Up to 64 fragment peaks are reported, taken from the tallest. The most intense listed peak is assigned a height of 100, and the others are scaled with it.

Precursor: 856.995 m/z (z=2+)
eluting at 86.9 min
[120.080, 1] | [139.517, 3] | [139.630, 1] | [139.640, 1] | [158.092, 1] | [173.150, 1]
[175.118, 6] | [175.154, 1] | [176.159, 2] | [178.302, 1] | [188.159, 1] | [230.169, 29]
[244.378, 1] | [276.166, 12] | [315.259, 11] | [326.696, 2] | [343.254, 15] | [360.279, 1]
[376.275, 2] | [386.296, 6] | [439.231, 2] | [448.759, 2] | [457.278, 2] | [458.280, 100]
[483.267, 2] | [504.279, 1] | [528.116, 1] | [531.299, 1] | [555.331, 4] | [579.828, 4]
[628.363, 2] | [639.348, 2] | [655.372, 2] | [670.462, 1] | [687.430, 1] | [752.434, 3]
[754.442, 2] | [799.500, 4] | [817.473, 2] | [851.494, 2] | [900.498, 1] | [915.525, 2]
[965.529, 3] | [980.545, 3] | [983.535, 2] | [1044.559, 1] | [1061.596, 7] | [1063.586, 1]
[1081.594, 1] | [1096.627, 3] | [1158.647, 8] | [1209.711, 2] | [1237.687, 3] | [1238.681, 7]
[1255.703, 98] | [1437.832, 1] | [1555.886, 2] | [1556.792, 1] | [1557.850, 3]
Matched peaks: y1 +R 175.118, y2 +T 276.166, y4 +VE 504.279, y7 +SLI 817.473, y9 +PF 1061.596, y9^2 531.299, y10 +P 1158.647, y10^2 579.828, y11 +P 1255.703, y11^2 628.363, b1 +[+229.1629]-L 343.254, b2 +D 458.280, b3 +P 555.331, b7 983.535, b8 +L 1096.627, b9 +I 1209.711, b11 +VE 1437.832, y1-NH3 158.092, y9-NH3 1044.559, y11-H2O 1237.687, y11-NH3 1238.681, b7-H2O 965.529, a1 315.259, int(PPPF) 439.231, int(PPPFSL) 639.348, immonium F 120.080, intact tag 230.169
Peptide: [+229.1629]-LDPPPFSLIVETR
Match probability: 99%
Close rivals: none
PTMs: a TMT 6/10/11-plex tag on the N-terminus
Formula: C77[13C]4H130N17[15N]O22
Monoisotopic mass: 1711.9712 Da
Share of listed intensity explained: 85%
Bond coverage: 10 of 12
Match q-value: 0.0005
Observed mass: 1711.975 Da
Order taken from the database: P5-F6, V10-E11

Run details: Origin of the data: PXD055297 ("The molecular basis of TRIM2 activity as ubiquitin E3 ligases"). The study covers Homo sapiens and Mus musculus. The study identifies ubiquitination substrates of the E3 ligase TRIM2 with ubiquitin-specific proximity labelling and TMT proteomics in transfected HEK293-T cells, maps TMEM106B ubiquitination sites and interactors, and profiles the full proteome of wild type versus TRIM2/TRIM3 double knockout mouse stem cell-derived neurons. Experimental condition: method: TMT isobaric labelling, high pH reversed-phase fractionation, nanoLC-MS/MS DDA; fraction: fraction 3. Digestion was done with trypsin. Fragmented using HCD.